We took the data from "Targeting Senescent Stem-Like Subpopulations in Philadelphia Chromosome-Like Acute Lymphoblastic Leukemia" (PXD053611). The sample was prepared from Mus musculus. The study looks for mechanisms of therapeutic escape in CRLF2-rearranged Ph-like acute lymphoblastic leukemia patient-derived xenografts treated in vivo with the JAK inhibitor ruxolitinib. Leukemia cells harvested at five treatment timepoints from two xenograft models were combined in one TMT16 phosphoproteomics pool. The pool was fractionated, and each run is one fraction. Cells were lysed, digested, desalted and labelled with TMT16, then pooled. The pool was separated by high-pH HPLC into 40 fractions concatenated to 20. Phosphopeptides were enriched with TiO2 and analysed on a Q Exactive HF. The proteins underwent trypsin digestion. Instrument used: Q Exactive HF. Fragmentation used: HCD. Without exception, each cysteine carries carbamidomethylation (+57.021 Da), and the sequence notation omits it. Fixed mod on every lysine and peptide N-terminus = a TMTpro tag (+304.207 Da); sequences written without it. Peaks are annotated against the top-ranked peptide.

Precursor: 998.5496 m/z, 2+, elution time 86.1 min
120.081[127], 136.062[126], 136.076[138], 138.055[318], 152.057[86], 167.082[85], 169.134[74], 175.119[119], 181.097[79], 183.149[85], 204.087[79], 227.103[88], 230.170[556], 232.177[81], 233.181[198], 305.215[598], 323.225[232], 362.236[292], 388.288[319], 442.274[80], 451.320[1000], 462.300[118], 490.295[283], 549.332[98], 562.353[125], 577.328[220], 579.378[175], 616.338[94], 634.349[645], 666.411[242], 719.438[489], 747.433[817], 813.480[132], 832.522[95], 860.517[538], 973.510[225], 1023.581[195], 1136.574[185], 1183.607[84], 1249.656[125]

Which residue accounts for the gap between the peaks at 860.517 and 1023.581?
That is a gap of 163.064, so it matches tyrosine (Y) (residue mass 163.063).

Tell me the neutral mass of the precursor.
1995.085 Da, from (m/z − 1.00728) × 2.

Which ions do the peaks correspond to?
451.32 = y1, 747.43 = b5, 634.35 = b4, 305.22 = whole tag, 860.52 = b6, 719.44 = a5, 362.24 = b1, 490.30 = b2, 666.41 = y3, 973.51 = y5, 577.33 = b3, 1023.58 = b7, 1136.57 = y6, 579.38 = y2, 136.08 = immonium Y, 813.48 = y4, 120.08 = immonium F, 1249.66 = y7, 562.35 = y2-NH3, 462.30 = a2, 549.33 = a3, 832.52 = a6, 616.34 = b4-H2O, 1183.61 = b8

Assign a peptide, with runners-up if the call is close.
1. GQSGIIYCFSQK, 99%

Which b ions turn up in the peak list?
b1, b2, b3, b4, b5, b6, b7 and b8.

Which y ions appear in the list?
y1, y2, y3, y4, y5, y6 and y7.

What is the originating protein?
ATP-dependent DNA helicase Q1 (Recql, Q9Z129), residues 314 to 325.